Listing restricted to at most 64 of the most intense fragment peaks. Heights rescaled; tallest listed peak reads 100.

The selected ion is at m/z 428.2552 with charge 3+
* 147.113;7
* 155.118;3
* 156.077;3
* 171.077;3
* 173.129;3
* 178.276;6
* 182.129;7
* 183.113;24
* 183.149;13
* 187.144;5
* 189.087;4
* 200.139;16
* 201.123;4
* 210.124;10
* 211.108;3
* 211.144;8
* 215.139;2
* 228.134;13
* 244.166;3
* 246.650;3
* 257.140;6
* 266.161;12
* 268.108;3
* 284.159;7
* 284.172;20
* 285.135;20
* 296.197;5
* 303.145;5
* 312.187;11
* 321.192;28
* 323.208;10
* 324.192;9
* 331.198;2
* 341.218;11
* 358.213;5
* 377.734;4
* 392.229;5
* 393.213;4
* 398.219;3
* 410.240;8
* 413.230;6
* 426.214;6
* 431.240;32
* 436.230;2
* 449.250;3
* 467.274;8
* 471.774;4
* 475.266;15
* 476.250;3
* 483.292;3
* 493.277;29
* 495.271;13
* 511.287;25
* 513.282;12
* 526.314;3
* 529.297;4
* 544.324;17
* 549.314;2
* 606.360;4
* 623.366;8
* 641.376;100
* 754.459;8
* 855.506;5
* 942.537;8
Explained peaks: y1 = 147.113, internal ST-H2O = 171.077, internal IS-CO = 173.129, internal IS-H2O = 183.113, internal LP-CO = 183.149, internal TL-CO = 187.144, internal ST = 189.087, a2 = 200.139, internal IS = 201.123, b2-H2O = 210.124, b2-NH3 = 211.108, internal LP = 211.144, internal TL = 215.139, b2 = 228.134, internal FH-CO = 257.140, y2-H2O = 266.161, y2 = 284.172, internal FH = 285.135, y5 2+ = 321.192, b3-H2O = 323.208, b3-NH3 = 324.192, b3 = 341.218, internal PIF = 358.213, y6 2+ = 377.734, internal IFH = 398.219, b4-H2O = 410.240, y3-H2O = 413.230, y3 = 431.240, y8 2+ = 471.774, internal PIFH = 495.271, b5-H2O = 511.287, y4-H2O = 526.314, b5 = 529.297, y4 = 544.324, y5 = 641.376, y6 = 754.459, y7 = 855.506, y8 = 942.537
Suggested sequence: QVISTLPIFHK (0.99)
Modifications: none
Theoretical neutral mass: 1281.7445 Da
Mass error: -0.6 ppm
Bonds covered: 9 of 10
From protein: Type II inositol 1,4,5-trisphosphate 5-phosphatase (INPP5B, P32019)

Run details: Species listed for the study: Homo sapiens and Mus musculus. Experimental condition: genotype: JMJD5 catalytically dead mutant. Enzymatic digestion was performed using trypsin. Instrument = Orbitrap Fusion Lumos; fragmentation = HCD.